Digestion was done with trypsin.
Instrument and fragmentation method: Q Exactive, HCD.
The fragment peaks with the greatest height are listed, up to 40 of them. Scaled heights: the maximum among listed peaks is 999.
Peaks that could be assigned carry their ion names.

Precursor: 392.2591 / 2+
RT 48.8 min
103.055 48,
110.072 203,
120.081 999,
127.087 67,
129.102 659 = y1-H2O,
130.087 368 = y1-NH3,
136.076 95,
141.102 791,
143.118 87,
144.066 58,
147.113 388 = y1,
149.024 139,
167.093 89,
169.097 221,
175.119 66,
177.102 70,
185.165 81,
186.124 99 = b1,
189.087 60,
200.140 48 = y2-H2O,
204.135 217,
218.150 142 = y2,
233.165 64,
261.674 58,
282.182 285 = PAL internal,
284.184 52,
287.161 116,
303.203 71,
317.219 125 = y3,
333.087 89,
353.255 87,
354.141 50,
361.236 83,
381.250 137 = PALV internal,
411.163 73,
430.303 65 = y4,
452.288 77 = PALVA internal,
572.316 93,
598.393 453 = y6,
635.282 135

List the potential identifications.
1. [Carbamidomethyl]-KPALVAK	very likely, 90%

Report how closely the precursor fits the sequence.
Since the calculated m/z is 392.2580, the error works out to +2.8 ppm.

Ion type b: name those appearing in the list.
b1.

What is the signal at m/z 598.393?
Peak m/z 598.393 -> y6: the last 6 residues (PALVAK), charge 1+.

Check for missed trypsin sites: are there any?
No.